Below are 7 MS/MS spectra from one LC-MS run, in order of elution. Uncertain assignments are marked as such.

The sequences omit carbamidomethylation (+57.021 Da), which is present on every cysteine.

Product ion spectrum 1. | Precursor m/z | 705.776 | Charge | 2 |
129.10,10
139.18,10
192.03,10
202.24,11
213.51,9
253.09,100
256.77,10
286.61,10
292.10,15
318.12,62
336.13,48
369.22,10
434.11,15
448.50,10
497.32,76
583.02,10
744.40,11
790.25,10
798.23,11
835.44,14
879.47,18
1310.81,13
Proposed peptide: HDT[+79.9663]PDTS[+79.9663]PPRK - 0.85 or HDT[+79.9663]PDT[+79.9663]SPPRK - 0.05
Modified residues: phosphorylation on T3 and phosphorylation on S7; Cleavages seen: 3 of 10; Protein match: BUD13 homolog (Bud13, Q8R149); Measured neutral mass: 1409.537 Da; Order not fixed by the main ion series: H1-D2, P4-S7, P8-K11
Ion assignments (first sequence):
129.10,10 "y_1-H2O"
139.18,10 "?"
192.03,10 "?"
202.24,11 "?"
213.51,9 "?"
253.09,100 "b_2"
256.77,10 "?"
286.61,10 "?"
292.10,15 "?"
318.12,62 "?"
336.13,48 "b_3-H3PO4"
369.22,10 "?"
434.11,15 "b_3"
448.50,10 "?"
497.32,76 "y_4"
583.02,10 "?"
744.40,11 "?"
790.25,10 "?"
798.23,11 "?"
835.44,14 "?"
879.47,18 "y_8-H3PO4"
1310.81,13 "?"

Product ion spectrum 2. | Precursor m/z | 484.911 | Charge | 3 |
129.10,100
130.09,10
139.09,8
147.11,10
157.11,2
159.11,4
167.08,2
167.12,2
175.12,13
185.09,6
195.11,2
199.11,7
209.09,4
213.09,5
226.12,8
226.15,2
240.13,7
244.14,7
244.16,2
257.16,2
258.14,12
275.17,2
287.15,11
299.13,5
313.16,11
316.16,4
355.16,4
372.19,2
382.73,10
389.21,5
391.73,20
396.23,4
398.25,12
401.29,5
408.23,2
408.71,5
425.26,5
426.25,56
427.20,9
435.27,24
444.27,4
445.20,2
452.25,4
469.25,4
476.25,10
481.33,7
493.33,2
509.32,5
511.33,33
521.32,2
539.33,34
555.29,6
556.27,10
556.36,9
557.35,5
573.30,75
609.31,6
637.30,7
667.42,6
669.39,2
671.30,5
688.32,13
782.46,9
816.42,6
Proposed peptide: RSS[+79.9663]IIKDPSNQK - 0.90 or RS[+79.9663]SIIKDPSNQK - 0.10
Modified residues: phosphorylation on S3; Cleavages seen: 8 of 11; Protein match: Inactive phospholipase C-like protein 1 (Plcl1, Q3USB7); Location: 76-87; Measured neutral mass: 1451.711 Da; Order not fixed by the main ion series: R1-S2, S3-I5
Ion assignments (first sequence):
129.10,100 "y_1-H2O"
130.09,10 "y_1-NH3"
139.09,8 "?"
147.11,10 "y_1"
157.11,2 "?"
159.11,4 "?"
167.08,2 "internal PS-H2O"
167.12,2 "?"
175.12,13 "?"
185.09,6 "internal PS"
195.11,2 "y_3 2+"
199.11,7 "?"
209.09,4 "?"
213.09,5 "internal DP"
226.12,8 "?"
226.15,2 "?"
240.13,7 "?"
244.14,7 "b_2"
244.16,2 "?"
257.16,2 "y_2-H2O"
258.14,12 "y_2-NH3"
275.17,2 "y_2"
287.15,11 "y_5 2+"
299.13,5 "internal PSN"
313.16,11 "b_3-H3PO4"
316.16,4 "?"
355.16,4 "?"
372.19,2 "y_3-NH3"
382.73,10 "?"
389.21,5 "y_3"
391.73,20 "b_7-H3PO4 2+"
396.23,4 "?"
398.25,12 "?"
401.29,5 "?"
408.23,2 "?"
408.71,5 "y_7 2+"
425.26,5 "?"
426.25,56 "b_4-H3PO4"
427.20,9 "?"
435.27,24 "?"
444.27,4 "?"
445.20,2 "?"
452.25,4 "p-H3PO4 3+"
469.25,4 "?"
476.25,10 "y_4"
481.33,7 "?"
493.33,2 "?"
509.32,5 "?"
511.33,33 "?"
521.32,2 "?"
539.33,34 "b_5-H3PO4"
555.29,6 "y_5-H2O"
556.27,10 "y_5-NH3"
556.36,9 "?"
557.35,5 "?"
573.30,75 "y_5"
609.31,6 "a_5"
637.30,7 "b_5"
667.42,6 "b_6-H3PO4"
669.39,2 "?"
671.30,5 "y_6-NH3"
688.32,13 "y_6"
782.46,9 "b_7-H3PO4"
816.42,6 "y_7"

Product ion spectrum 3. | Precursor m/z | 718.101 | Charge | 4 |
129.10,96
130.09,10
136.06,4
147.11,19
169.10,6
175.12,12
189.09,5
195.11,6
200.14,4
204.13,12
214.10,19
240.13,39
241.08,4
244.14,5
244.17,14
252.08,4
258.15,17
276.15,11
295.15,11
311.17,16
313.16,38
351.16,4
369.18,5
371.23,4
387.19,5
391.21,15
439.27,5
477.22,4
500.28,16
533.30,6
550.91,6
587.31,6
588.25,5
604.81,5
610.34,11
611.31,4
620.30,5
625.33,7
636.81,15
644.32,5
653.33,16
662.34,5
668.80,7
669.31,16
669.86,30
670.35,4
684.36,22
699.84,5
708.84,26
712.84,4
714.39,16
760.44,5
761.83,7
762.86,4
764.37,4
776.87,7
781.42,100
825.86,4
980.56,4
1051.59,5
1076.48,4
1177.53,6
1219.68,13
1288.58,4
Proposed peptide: RSS[+79.9663]PSNRPPDGPGHQPAAAKPPSPAQGK - 0.85
Modified residues: phosphorylation on S3; Cleavages seen: 11 of 27; Measured neutral mass: 2868.375 Da; Order not fixed by the main ion series: R1-S2, S3-H14, P16-A17, A19-K20, P24-Q26
Ion assignments:
129.10,96 "y_1-H2O"
130.09,10 "y_1-NH3"
136.06,4 "?"
147.11,19 "y_1"
169.10,6 "?"
175.12,12 "?"
189.09,5 "?"
195.11,6 "?"
200.14,4 "?"
204.13,12 "y_2"
214.10,19 "?"
240.13,39 "internal PAA"
241.08,4 "?"
244.14,5 "b_2"
244.17,14 "?"
252.08,4 "?"
258.15,17 "?"
276.15,11 "?"
295.15,11 "?"
311.17,16 "internal PAAA"
313.16,38 "b_3-H3PO4"
351.16,4 "?"
369.18,5 "?"
371.23,4 "?"
387.19,5 "?"
391.21,15 "y_8 2+"
439.27,5 "internal PAAAK"
477.22,4 "?"
500.28,16 "y_5"
533.30,6 "?"
550.91,6 "b_15 3+"
587.31,6 "y_6"
588.25,5 "?"
604.81,5 "?"
610.34,11 "y_13 2+"
611.31,4 "?"
620.30,5 "?"
625.33,7 "?"
636.81,15 "?"
644.32,5 "?"
653.33,16 "?"
662.34,5 "?"
668.80,7 "?"
669.31,16 "?"
669.86,30 "?"
670.35,4 "?"
684.36,22 "y_7"
699.84,5 "?"
708.84,26 "?"
712.84,4 "b_14-H3PO4 2+"
714.39,16 "?"
760.44,5 "?"
761.83,7 "b_14 2+"
762.86,4 "?"
764.37,4 "?"
776.87,7 "b_15-H3PO4 2+"
781.42,100 "y_8"
825.86,4 "b_15 2+"
980.56,4 "y_10"
1051.59,5 "y_11"
1076.48,4 "?"
1177.53,6 "?"
1219.68,13 "y_13"
1288.58,4 "?"

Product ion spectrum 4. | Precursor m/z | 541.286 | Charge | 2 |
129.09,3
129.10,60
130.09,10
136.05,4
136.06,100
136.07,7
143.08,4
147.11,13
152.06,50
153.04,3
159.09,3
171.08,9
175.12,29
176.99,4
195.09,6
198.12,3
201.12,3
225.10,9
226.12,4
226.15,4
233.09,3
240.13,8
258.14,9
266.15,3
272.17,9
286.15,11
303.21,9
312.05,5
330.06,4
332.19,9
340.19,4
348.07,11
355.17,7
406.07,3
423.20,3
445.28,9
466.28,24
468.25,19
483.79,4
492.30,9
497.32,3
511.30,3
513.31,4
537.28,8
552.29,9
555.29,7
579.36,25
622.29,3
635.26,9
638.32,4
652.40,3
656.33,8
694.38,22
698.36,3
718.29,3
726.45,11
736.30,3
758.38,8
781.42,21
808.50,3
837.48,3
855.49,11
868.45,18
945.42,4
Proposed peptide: KES[+79.9663]LVLGQK - 0.90
Modified residues: phosphorylation on S3; Cleavages seen: 4 of 8; Protein match: Zinc finger FYVE domain-containing protein 16 (Zfyve16, Q80U44); Location: 720-728; Measured neutral mass: 1080.557 Da; Order not fixed by the main ion series: K1-E2, S3-V5, G7-Q8
Ion assignments:
129.09,3 "?"
129.10,60 "y_1-H2O"
130.09,10 "y_1-NH3"
136.05,4 "?"
136.06,100 "?"
136.07,7 "?"
143.08,4 "?"
147.11,13 "y_1"
152.06,50 "?"
153.04,3 "?"
159.09,3 "?"
171.08,9 "?"
175.12,29 "?"
176.99,4 "?"
195.09,6 "?"
198.12,3 "?"
201.12,3 "?"
225.10,9 "?"
226.12,4 "?"
226.15,4 "?"
233.09,3 "?"
240.13,8 "b_2-H2O"
258.14,9 "b_2"
266.15,3 "?"
272.17,9 "?"
286.15,11 "?"
303.21,9 "?"
312.05,5 "?"
330.06,4 "?"
332.19,9 "y_3"
340.19,4 "?"
348.07,11 "?"
355.17,7 "?"
406.07,3 "?"
423.20,3 "?"
445.28,9 "y_4"
466.28,24 "?"
468.25,19 "?"
483.79,4 "?"
492.30,9 "p-H3PO4 2+"
497.32,3 "?"
511.30,3 "?"
513.31,4 "?"
537.28,8 "?"
552.29,9 "?"
555.29,7 "?"
579.36,25 "?"
622.29,3 "?"
635.26,9 "?"
638.32,4 "?"
652.40,3 "b_6-H3PO4"
656.33,8 "?"
694.38,22 "?"
698.36,3 "?"
718.29,3 "?"
726.45,11 "y_7-H3PO4"
736.30,3 "?"
758.38,8 "?"
781.42,21 "?"
808.50,3 "?"
837.48,3 "b_8-H3PO4"
855.49,11 "y_8-H3PO4"
868.45,18 "?"
945.42,4 "?"

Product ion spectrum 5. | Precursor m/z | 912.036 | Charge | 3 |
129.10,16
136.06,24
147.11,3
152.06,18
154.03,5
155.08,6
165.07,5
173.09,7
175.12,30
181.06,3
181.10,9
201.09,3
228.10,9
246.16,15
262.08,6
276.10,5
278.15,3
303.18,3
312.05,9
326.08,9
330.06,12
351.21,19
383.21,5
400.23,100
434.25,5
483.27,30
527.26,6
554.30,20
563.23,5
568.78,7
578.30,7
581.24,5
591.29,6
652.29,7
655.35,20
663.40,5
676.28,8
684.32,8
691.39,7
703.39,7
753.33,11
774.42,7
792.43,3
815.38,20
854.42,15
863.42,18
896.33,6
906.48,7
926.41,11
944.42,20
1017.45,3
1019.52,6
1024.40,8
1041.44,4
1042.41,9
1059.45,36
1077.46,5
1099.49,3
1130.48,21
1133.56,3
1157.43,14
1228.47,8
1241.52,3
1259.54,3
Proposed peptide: SGT[+79.9663]PPRPGSVTNM[+15.9949]QADECTAT[+79.9663]PQR - 0.80 or S[+79.9663]GTPPRPGSVTNM[+15.9949]QADECTAT[+79.9663]PQR - 0.20
Protein match: Serine/arginine repetitive matrix protein 2 (Srrm2, Q8BTI8); Location: 821-844; Measured neutral mass: 2733.086 Da
Ion assignments (first sequence):
129.10,16 "?"
136.06,24 "?"
147.11,3 "?"
152.06,18 "?"
154.03,5 "?"
155.08,6 "internal PG"
165.07,5 "?"
173.09,7 "internal TA"
175.12,30 "y_1"
181.06,3 "?"
181.10,9 "?"
201.09,3 "?"
228.10,9 "b_3-H3PO4"
246.16,15 "?"
262.08,6 "internal NM[+15.9949]"
276.10,5 "internal M[+15.9949]Q"
278.15,3 "?"
303.18,3 "y_2"
312.05,9 "?"
326.08,9 "b_3"
330.06,12 "?"
351.21,19 "internal PPR"
383.21,5 "y_3-NH3"
400.23,100 "y_3"
434.25,5 "?"
483.27,30 "y_4-H3PO4"
527.26,6 "?"
554.30,20 "y_5-H3PO4"
563.23,5 "y_4-H2O"
568.78,7 "?"
578.30,7 "b_6-H3PO4"
581.24,5 "y_4"
591.29,6 "?"
652.29,7 "y_5"
655.35,20 "y_6-H3PO4"
663.40,5 "?"
676.28,8 "b_6"
684.32,8 "?"
691.39,7 "?"
703.39,7 "?"
753.33,11 "y_6"
774.42,7 "?"
792.43,3 "?"
815.38,20 "y_7-H3PO4"
854.42,15 "?"
863.42,18 "?"
896.33,6 "y_7-NH3"
906.48,7 "?"
926.41,11 "?"
944.42,20 "y_8-H3PO4"
1017.45,3 "?"
1019.52,6 "b_11-H3PO4"
1024.40,8 "y_8-H2O"
1041.44,4 "?"
1042.41,9 "y_8"
1059.45,36 "y_9-H3PO4"
1077.46,5 "?"
1099.49,3 "b_11-H2O"
1130.48,21 "y_10-H3PO4"
1133.56,3 "b_12-H3PO4"
1157.43,14 "y_9"
1228.47,8 "y_10"
1241.52,3 "?"
1259.54,3 "?"

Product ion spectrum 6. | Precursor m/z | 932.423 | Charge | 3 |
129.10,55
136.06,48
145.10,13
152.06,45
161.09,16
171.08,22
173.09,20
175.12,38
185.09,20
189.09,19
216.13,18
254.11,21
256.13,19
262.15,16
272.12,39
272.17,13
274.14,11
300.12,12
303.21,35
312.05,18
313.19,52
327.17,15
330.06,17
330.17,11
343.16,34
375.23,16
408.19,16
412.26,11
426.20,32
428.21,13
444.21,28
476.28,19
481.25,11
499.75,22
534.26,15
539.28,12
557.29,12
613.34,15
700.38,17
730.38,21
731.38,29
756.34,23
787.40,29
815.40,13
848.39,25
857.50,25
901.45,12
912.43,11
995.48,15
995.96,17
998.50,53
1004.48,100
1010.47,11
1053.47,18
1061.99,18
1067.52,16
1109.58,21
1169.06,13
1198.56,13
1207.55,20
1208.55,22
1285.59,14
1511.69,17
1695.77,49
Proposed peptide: TSTATIDPSKPSPESMS[+79.9663]PNSSHTLSR - 0.99
Modified residues: phosphorylation on S17; Cleavages seen: 11 of 25; Protein match: Ribosomal RNA-processing protein 8 (Rrp8, Q9DB85); Location: 161-186; Measured neutral mass: 2794.247 Da; Order not fixed by the main ion series: T1-S2, T3-D7, P8-S17
Ion assignments:
129.10,55 "?"
136.06,48 "?"
145.10,13 "internal TA-CO"
152.06,45 "?"
161.09,16 "a_2"
171.08,22 "b_2-H2O"
173.09,20 "internal TA"
175.12,38 "y_1"
185.09,20 "internal PS"
189.09,19 "b_2"
216.13,18 "internal SK"
254.11,21 "?"
256.13,19 "internal TAT-H2O"
262.15,16 "y_2"
272.12,39 "b_3-H2O"
272.17,13 "?"
274.14,11 "internal TAT"
300.12,12 "internal DPS"
303.21,35 "?"
312.05,18 "?"
313.19,52 "internal PSK"
327.17,15 "?"
330.06,17 "?"
330.17,11 "internal TID"
343.16,34 "b_4-H2O"
375.23,16 "y_3"
408.19,16 "?"
412.26,11 "?"
426.20,32 "?"
428.21,13 "internal DPSK"
444.21,28 "b_5-H2O"
476.28,19 "y_4"
481.25,11 "?"
499.75,22 "y_9 2+"
534.26,15 "y_10-H3PO4 2+"
539.28,12 "?"
557.29,12 "b_6-H2O"
613.34,15 "y_5"
700.38,17 "y_6"
730.38,21 "?"
731.38,29 "?"
756.34,23 "y_14-H3PO4 2+"
787.40,29 "y_7"
815.40,13 "?"
848.39,25 "y_16-H3PO4 2+"
857.50,25 "?"
901.45,12 "y_8"
912.43,11 "y_17-H3PO4 2+"
995.48,15 "?"
995.96,17 "?"
998.50,53 "y_9"
1004.48,100 "y_19-H3PO4 2+"
1010.47,11 "?"
1053.47,18 "y_19 2+"
1061.99,18 "y_20-H3PO4 2+"
1067.52,16 "y_10-H3PO4"
1109.58,21 "?"
1169.06,13 "y_22-H3PO4 2+"
1198.56,13 "y_11-H3PO4"
1207.55,20 "?"
1208.55,22 "?"
1285.59,14 "y_12-H3PO4"
1511.69,17 "y_14-H3PO4"
1695.77,49 "y_16-H3PO4"

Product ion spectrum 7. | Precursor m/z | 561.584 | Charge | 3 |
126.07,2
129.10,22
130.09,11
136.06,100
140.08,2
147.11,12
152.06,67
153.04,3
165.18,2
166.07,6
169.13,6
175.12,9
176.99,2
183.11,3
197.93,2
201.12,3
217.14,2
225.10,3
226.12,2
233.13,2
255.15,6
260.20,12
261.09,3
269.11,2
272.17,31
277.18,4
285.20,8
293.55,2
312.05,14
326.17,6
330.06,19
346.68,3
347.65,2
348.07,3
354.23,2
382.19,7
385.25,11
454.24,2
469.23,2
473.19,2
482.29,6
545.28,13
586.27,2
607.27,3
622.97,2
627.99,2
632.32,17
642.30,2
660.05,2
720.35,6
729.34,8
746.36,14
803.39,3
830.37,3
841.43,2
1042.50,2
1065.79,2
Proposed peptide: LMHSSS[+79.9663]LTNSCIPR - 0.55 or LMHSS[+79.9663]SLTNSCIPR - 0.35
Protein match: 3',5'-cyclic-AMP phosphodiesterase 4D (Pde4d, Q01063); Location: 309-322; Measured neutral mass: 1681.730 Da
Ion assignments (first sequence):
126.07,2 "?"
129.10,22 "?"
130.09,11 "?"
136.06,100 "?"
140.08,2 "?"
147.11,12 "?"
152.06,67 "?"
153.04,3 "?"
165.18,2 "?"
166.07,6 "?"
169.13,6 "?"
175.12,9 "y_1"
176.99,2 "?"
183.11,3 "?"
197.93,2 "?"
201.12,3 "?"
217.14,2 "a_2"
225.10,3 "?"
226.12,2 "?"
233.13,2 "?"
255.15,6 "y_2-NH3"
260.20,12 "?"
261.09,3 "?"
269.11,2 "?"
272.17,31 "y_2"
277.18,4 "?"
285.20,8 "?"
293.55,2 "?"
312.05,14 "?"
326.17,6 "?"
330.06,19 "?"
346.68,3 "?"
347.65,2 "?"
348.07,3 "?"
354.23,2 "?"
382.19,7 "b_3"
385.25,11 "y_3"
454.24,2 "?"
469.23,2 "b_4"
473.19,2 "?"
482.29,6 "?"
545.28,13 "y_4"
586.27,2 "?"
607.27,3 "?"
622.97,2 "?"
627.99,2 "?"
632.32,17 "y_5"
642.30,2 "?"
660.05,2 "?"
720.35,6 "?"
729.34,8 "y_6-NH3"
746.36,14 "y_6"
803.39,3 "?"
830.37,3 "?"
841.43,2 "?"
1042.50,2 "?"
1065.79,2 "?"

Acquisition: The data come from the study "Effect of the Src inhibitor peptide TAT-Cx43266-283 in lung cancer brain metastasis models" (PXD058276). The sample was obtained from Mus musculus. Sample conditions: extract: phosphopeptides (titanium dioxide enrichment). Proteins were proteolysed with trypsin. Mass spectrometer used: Q Exactive.